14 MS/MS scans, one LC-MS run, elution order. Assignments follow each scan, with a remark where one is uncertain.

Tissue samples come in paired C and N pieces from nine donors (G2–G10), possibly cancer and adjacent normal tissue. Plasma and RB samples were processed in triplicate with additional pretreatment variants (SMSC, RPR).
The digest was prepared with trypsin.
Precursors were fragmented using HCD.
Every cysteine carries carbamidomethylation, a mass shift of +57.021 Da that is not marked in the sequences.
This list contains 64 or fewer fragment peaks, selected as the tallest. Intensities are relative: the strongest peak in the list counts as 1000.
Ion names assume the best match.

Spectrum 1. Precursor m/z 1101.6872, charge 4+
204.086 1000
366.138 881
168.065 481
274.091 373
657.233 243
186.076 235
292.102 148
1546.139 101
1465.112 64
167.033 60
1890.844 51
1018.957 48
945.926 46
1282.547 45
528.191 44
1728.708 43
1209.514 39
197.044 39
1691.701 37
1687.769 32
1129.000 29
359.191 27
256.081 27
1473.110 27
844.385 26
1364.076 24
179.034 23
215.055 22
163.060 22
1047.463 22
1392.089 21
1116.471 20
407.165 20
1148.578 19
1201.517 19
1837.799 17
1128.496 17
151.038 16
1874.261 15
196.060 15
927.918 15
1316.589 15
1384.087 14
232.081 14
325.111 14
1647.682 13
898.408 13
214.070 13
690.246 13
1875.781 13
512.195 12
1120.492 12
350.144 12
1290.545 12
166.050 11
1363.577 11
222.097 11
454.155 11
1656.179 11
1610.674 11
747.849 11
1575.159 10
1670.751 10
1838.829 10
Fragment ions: HexNAc-2H2O oxonium (168.065); HexNAc-H2O oxonium (186.076); HexNAc oxonium (204.086); NeuAc-H2O oxonium (274.091); NeuAc oxonium (292.102); y3 (359.191); HexHexNAc oxonium (366.138); HexHexNAcFuc oxonium (512.195); Hex2HexNAc oxonium (528.191); HexHexNAcNeuAc oxonium (657.233); Y0++ (844.385); Y1++ (945.926); Y1+Fuc++ (1018.957); Y2++ (1047.463); y10 (1116.471); Y2+Fuc++ (1120.492); Y3++ (1128.496); Y3++ isotope (1129.000); Y4++ (1209.514); Y5++ (1290.545); y12 (1316.589); Y0 (1687.769); Y1 (1890.844)
Rank 1: NASVSISHNSCTAPDK with an N-glycan of composition HexNAc5Hex6Fuc1NeuAc2 (+2715.963 Da); the site is not settled - 0.90

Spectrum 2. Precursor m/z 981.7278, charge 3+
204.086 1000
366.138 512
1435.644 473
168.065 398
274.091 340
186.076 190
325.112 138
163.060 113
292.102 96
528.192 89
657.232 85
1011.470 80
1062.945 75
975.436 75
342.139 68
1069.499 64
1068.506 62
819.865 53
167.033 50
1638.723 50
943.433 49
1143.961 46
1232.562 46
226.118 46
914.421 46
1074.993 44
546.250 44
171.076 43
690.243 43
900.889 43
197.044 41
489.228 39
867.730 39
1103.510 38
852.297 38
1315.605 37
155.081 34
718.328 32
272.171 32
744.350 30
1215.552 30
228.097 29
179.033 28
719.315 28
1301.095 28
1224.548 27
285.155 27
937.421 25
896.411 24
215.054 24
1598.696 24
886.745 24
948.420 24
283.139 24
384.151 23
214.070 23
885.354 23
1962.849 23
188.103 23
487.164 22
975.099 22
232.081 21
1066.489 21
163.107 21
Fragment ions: HexNAc-2H2O oxonium (168.065); HexNAc-H2O oxonium (186.076); HexNAc oxonium (204.086); y2 (272.171); NeuAc-H2O oxonium (274.091); b3 (285.155); NeuAc oxonium (292.102); HexHexNAc oxonium (366.138); Hex2HexNAc oxonium (528.192); HexHexNAcNeuAc oxonium (657.232); Y1++ (718.328); Y2++ (819.865); Y3++ (900.889); y8 (948.420); Y5++ (1062.945); Y0 (1232.562); Y1 (1435.644); Y2 (1638.723); Y4 (1962.849)
Rank 1: ANVTSENNMPR carrying about 1711 Da of N-glycan of unsettled composition - 0.90

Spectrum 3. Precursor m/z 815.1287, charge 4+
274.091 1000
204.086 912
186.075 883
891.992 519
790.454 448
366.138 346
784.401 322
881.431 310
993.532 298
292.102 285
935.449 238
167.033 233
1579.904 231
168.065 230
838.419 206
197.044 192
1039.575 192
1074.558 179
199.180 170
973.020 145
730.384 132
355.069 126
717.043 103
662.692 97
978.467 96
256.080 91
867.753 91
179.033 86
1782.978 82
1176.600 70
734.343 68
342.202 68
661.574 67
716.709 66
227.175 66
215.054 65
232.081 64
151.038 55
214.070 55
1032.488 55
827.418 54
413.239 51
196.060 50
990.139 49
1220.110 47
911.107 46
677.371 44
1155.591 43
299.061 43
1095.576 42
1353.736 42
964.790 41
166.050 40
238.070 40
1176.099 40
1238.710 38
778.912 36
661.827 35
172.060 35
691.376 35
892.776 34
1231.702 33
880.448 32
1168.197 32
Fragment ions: no assignments
Rank 1: no confident match

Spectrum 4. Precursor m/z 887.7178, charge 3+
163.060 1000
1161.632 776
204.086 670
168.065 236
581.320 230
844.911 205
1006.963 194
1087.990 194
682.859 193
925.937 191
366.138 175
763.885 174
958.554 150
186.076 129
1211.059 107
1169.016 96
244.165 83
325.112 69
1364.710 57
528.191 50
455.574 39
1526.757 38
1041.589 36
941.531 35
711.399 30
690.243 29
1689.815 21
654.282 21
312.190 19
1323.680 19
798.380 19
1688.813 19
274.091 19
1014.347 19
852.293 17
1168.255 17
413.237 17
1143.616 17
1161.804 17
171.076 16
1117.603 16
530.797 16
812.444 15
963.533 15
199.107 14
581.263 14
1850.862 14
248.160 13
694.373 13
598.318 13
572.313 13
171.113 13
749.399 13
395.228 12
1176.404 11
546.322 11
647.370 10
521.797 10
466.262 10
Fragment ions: HexNAc-2H2O oxonium (168.065); a2 (171.113); HexNAc-H2O oxonium (186.076); b2 (199.107); HexNAc oxonium (204.086); y2 (248.160); b3 (312.190); HexHexNAc oxonium (366.138); b4-H2O (395.228); b4 (413.237); Y2+++ (455.574); b5-H2O (466.262); Hex2HexNAc oxonium (528.191); y5 (546.322); Y1++ (581.320); b6 (598.318); y6 (647.370); Y2++ (682.859); b7-NH3 (694.373); b7 (711.399); Y3++ (763.885); b8 (812.444); Y4++ (844.911); Y5++ (925.937); Y0 (958.554); Y1 (1161.632); Y2 (1364.710); Y3 (1526.757); Y4 (1688.813); Y4 isotope (1689.815); Y5 (1850.862)
Rank 1: TPLTAN[Glycan:HexNAc2Hex8]ITK - 0.90

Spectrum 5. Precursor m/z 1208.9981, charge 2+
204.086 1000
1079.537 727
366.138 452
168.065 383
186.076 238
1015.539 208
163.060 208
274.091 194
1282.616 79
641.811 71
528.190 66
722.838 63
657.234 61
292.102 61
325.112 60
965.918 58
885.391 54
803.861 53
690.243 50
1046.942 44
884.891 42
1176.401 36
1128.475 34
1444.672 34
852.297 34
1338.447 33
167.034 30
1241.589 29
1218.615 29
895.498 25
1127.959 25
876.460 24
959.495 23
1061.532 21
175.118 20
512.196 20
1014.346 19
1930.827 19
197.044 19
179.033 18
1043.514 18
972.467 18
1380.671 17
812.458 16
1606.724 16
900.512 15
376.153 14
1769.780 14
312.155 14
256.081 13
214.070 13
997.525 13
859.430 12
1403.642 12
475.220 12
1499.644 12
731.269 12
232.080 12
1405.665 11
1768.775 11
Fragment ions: HexNAc-2H2O oxonium (168.065); y1 (175.118); HexNAc-H2O oxonium (186.076); HexNAc oxonium (204.086); b3-CH4SO (312.155); HexHexNAc oxonium (366.138); b3 (376.153); b4 (475.220); Hex2HexNAc oxonium (528.190); Y2++ (641.811); Y3++ (722.838); Y4++ (803.861); Y0 (876.460); Y5++ (884.891); Y5++ isotope (885.391); Y1 (1079.537); Y2 (1282.616); Y3 (1444.672); Y4 (1606.724); Y5 (1768.775); Y5 isotope (1769.780)
Rank 1: DLM[Oxidation]VINR with an N-glycan of about 1541 Da, composition not settled - 0.90

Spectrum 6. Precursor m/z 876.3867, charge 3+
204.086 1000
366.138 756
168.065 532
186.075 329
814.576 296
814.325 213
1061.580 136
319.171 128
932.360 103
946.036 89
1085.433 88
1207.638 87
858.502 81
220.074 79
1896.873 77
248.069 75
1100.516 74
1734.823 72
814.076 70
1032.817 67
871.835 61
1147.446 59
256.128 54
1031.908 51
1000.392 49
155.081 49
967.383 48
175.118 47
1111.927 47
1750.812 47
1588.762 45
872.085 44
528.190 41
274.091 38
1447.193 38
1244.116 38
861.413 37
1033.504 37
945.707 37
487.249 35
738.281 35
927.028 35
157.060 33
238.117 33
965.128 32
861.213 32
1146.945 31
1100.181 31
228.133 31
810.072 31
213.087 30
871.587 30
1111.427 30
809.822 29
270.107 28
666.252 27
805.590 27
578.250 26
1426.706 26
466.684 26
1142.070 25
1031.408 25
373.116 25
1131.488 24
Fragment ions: no assignments
Rank 1: no reliable match

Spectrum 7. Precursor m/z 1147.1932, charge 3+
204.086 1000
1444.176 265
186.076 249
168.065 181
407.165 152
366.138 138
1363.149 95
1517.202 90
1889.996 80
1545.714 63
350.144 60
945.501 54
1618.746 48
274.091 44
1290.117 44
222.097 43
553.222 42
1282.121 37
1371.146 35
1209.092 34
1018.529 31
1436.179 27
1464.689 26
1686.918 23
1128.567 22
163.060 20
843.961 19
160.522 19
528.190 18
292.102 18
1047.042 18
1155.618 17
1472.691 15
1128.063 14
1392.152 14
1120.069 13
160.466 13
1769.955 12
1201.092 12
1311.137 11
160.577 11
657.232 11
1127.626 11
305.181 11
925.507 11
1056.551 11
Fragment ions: HexNAc-2H2O oxonium (168.065); HexNAc-H2O oxonium (186.076); HexNAc oxonium (204.086); y3 (305.181); HexHexNAc oxonium (366.138); Hex2HexNAc oxonium (528.190); Y0++ (843.961); b9 (925.507); Y1++ (945.501); Y1+Fuc++ (1018.529); Y2++ (1047.042); b10 (1056.551); Y2+Fuc++ (1120.069); a11 (1127.626); Y3++ (1128.063); Y3++ isotope (1128.567); b11 (1155.618); Y4++ (1209.092); Y5++ (1290.117); Y0 (1686.918); Y1 (1889.996)
Rank 1: VTVRPGESVMVNISAK carrying about 1753 Da of N-glycan of unsettled composition - 0.90

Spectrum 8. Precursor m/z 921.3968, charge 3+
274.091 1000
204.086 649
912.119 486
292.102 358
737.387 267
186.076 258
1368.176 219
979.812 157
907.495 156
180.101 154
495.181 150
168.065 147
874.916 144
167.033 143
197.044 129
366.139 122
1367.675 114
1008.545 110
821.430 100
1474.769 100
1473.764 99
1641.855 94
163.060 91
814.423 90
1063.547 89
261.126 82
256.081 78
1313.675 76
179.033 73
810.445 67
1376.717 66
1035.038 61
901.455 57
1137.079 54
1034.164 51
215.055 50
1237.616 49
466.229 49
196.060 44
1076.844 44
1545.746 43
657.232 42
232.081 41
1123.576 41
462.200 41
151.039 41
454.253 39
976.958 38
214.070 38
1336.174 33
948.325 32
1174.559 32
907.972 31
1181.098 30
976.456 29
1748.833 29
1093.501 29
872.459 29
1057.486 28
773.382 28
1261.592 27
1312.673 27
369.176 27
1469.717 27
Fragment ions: HexNAc-2H2O oxonium (168.065); HexNAc-H2O oxonium (186.076); HexNAc oxonium (204.086); HexHexNAc oxonium (366.139); Y0++ (773.382); y7 (814.423); Y1++ (874.916); y8 (901.455); Y2++ (976.456); Y2++ isotope (976.958); Y3++ (1057.486); y10 (1174.559); Y0 (1545.746); Y1 (1748.833)
Rank 1: NGTVCLSPPCTLAR plus an N-glycan near 1216 Da; its composition is open - 0.90

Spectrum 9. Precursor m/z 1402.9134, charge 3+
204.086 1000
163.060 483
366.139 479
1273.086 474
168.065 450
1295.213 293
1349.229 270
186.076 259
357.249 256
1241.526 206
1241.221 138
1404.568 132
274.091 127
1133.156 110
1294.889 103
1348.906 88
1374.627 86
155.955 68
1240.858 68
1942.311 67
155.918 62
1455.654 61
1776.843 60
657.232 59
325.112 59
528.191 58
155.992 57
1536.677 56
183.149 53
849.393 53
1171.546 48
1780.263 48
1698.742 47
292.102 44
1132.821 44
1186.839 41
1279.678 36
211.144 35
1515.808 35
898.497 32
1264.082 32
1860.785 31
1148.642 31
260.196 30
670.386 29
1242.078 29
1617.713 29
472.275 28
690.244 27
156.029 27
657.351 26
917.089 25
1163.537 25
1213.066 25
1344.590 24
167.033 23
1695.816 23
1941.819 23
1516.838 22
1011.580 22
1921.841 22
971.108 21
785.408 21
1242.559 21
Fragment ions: HexNAc-2H2O oxonium (168.065); int PL-CO (183.149); HexNAc-H2O oxonium (186.076); HexNAc oxonium (204.086); int PL (211.144); y2 (260.196); y3 (357.249); HexHexNAc oxonium (366.139); y4 (472.275); Hex2HexNAc oxonium (528.191); y6 (657.351); y7 (785.408); y8 (898.497); y9 (1011.580); y10 (1148.642); Y0++ (1171.546); Y1++ (1273.086); y11 (1279.678); Y2++ (1374.627); Y3++ (1455.654); y13 (1515.808); Y4++ (1536.677); Y5++ (1617.713); b17-CH4SO (1921.841)
Rank 1: YGNM[Oxidation]TEDHVMHLLQNADPLK carrying about 1865 Da of N-glycan of unsettled composition - 0.90

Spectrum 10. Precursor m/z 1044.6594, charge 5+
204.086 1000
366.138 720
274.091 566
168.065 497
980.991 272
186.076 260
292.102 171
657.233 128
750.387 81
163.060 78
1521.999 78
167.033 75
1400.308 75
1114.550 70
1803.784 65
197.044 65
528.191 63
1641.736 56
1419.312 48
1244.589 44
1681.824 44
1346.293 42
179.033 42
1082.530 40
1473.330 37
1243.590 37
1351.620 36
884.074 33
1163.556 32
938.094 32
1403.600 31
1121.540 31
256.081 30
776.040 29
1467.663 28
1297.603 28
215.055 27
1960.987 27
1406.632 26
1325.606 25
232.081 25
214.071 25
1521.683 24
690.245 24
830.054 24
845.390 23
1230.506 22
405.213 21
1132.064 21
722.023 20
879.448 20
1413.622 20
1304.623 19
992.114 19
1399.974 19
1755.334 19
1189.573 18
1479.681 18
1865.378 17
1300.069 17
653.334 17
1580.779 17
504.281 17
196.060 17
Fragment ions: no assignments
Rank 1: no confident match

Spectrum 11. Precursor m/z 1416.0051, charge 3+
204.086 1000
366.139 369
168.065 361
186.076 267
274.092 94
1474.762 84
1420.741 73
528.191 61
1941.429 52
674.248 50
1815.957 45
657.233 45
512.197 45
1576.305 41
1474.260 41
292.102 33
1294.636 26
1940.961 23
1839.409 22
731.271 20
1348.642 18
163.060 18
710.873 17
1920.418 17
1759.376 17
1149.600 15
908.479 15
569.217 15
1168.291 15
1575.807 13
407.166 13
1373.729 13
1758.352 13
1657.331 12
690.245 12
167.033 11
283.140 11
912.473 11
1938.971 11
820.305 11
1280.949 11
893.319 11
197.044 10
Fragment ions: no assignments
Rank 1: no peptide assigned

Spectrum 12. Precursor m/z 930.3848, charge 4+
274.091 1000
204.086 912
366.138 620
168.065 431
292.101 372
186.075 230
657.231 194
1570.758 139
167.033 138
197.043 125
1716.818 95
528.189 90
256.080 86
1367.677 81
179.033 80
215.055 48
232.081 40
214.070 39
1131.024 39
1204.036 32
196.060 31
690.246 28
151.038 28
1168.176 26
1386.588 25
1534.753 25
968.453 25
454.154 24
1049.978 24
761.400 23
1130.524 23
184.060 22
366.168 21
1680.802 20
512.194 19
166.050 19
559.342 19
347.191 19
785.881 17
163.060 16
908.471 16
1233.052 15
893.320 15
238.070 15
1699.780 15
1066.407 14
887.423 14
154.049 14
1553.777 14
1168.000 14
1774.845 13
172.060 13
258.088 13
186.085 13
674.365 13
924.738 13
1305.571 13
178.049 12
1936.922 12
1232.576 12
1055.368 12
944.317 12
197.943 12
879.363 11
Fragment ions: HexNAc-2H2O oxonium (168.065); HexNAc-H2O oxonium (186.075); HexNAc oxonium (204.086); NeuAc-H2O oxonium (274.091); NeuAc oxonium (292.101); y3 (347.191); HexHexNAc oxonium (366.138); HexHexNAcFuc oxonium (512.194); Hex2HexNAc oxonium (528.189); y5 (559.342); HexHexNAcNeuAc oxonium (657.231); y6 (674.365); y7 (761.400); Y1++ (785.881); Y2++ (887.423); y8 (908.471); Y3++ (968.453); Y0 (1367.677); Y1 (1570.758); Y1+Fuc (1716.818)
Rank 1: N[Glycan:HexNAc4Hex5Fuc1NeuAc2]MTLFSDLVAEK - 0.90

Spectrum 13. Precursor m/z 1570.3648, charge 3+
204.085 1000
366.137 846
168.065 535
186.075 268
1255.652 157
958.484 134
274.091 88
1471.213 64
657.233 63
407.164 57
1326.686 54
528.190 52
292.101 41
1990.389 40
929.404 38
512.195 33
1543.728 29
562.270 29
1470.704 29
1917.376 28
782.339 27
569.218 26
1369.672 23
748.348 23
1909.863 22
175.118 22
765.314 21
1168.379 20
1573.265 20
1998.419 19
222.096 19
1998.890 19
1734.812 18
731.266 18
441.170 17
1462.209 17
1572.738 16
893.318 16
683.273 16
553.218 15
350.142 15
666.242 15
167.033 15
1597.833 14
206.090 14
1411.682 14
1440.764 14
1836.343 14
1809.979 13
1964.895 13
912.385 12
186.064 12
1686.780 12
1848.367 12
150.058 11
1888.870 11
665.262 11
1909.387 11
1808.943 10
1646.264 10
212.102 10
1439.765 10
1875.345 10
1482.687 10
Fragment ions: HexNAc-2H2O oxonium (168.065); y1 (175.118); HexNAc-H2O oxonium (186.075); HexNAc oxonium (204.085); b2 (212.102); HexHexNAc oxonium (366.137); int PNND (441.170); HexHexNAcFuc oxonium (512.195); Hex2HexNAc oxonium (528.190); y5 (562.270); b6-H2O (665.262); b6-NH3 (666.242); b6 (683.273); y6 (748.348); b7-NH3 (765.314); b7 (782.339); b8-NH3 (912.385); b8 (929.404); y8 (958.484); y11 (1255.652); y12 (1326.686); y13 (1439.765); y13 isotope (1440.764); Y1++ (1470.704); Y1++ isotope (1471.213); b14 (1482.687); Y1+Fuc++ (1543.728); y15 (1597.833); y17 (1808.943)
Rank 1: NPNNDQVFPNGTLAPSIPIWGGSWR carrying about 1972 Da of N-glycan of unsettled composition - 0.90

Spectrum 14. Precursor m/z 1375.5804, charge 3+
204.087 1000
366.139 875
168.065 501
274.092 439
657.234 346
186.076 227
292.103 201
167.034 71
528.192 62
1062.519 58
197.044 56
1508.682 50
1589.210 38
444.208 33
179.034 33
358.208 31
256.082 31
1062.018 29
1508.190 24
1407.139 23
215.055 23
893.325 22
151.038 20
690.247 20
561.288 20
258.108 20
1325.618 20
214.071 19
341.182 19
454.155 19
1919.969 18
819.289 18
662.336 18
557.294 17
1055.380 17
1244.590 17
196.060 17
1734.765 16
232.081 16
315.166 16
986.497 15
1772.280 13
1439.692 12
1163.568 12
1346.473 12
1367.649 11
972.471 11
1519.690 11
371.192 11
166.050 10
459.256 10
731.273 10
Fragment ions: HexNAc-2H2O oxonium (168.065); HexNAc-H2O oxonium (186.076); HexNAc oxonium (204.087); int QE (258.108); NeuAc-H2O oxonium (274.092); NeuAc oxonium (292.103); b3 (315.166); y3-NH3 (341.182); y3 (358.208); HexHexNAc oxonium (366.139); int QEI (371.192); b4 (444.208); y4 (459.256); Hex2HexNAc oxonium (528.192); b5 (557.294); HexHexNAcNeuAc oxonium (657.234); b9-H2O (986.497); Y1++ (1062.018); Y1++ isotope (1062.519); Y2++ (1163.568); Y3++ (1244.590); Y4++ (1325.618)
Rank 1: SVQEIQATFFYFTPN[Glycan:HexNAc4Hex5NeuAc2]K - 0.90